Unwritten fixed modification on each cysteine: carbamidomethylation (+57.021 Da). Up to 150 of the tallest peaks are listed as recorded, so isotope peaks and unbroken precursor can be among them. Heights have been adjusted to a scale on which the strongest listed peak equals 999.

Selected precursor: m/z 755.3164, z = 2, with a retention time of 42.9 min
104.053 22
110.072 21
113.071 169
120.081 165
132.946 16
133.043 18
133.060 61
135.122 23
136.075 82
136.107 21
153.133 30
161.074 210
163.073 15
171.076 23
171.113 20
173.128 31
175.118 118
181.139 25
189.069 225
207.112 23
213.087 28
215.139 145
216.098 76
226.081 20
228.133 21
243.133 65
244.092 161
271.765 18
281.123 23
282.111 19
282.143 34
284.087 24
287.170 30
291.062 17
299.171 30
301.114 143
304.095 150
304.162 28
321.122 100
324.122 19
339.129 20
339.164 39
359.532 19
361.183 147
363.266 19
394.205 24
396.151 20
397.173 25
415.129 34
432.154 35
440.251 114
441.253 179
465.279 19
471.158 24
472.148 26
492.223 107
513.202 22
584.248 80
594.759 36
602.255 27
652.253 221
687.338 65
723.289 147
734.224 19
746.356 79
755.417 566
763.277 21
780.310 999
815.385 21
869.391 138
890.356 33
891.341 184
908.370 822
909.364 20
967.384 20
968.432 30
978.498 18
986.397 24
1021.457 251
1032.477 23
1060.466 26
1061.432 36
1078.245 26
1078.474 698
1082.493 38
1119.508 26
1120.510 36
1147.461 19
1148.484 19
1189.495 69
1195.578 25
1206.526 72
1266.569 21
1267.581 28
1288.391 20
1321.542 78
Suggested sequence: GMDQGLQGACMGER
Chance of being right: 99%
Chemical formula: C57H96N20O22S3
Monoisotopic mass: 1508.6170 Da
Precursor mass error: +0.8 ppm
Matched intensity: 61%
Backbone bonds with an ion: 12 of 13
Neutral mass: 1508.618 Da
Residues whose order the peaks leave open: G1-M2
Ion assignments: [(780.310, "y7"), (908.370, "y8"), (1078.474, "y10"), (1021.457, "y9"), (189.069, "b2"), (652.253, "y5"), (161.074, "a2"), (891.341, "y8-NH3"), (244.092, "DQ internal"), (304.095, "b3"), (723.289, "y6"), (361.183, "y3"), (301.114, "DQG internal"), (175.118, "y1"), (492.223, "y4"), (584.248, "b6-H2O"), (216.098, "DQ-CO internal"), (1206.526, "y11"), (594.759, "y11-H2O²⁺"), (432.154, "b4"), (415.129, "b4-NH3"), (890.356, "y8-H2O"), (299.171, "QGL internal"), (304.162, "y2"), (602.255, "b6"), (472.148, "b5-NH3"), (1060.466, "y10-H2O"), (104.053, "imm(M)"), (763.277, "y7-NH3"), (171.113, "GL internal"), (133.043, "imm(C(cam))")]

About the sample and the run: The sample was sourced from Homo sapiens. Conditions of this sample: strain: HCA2-hTert; material: primary fibroblasts; genotype: ATG7 knockout; treatment: heavy SILAC labeling (13C6 Arg, 13C6 Lys); time: 6 days of labeling; medium: SILAC MEM with 15% dialyzed FBS; setting: confluent quiescent culture. How were the ions fragmented? By HCD.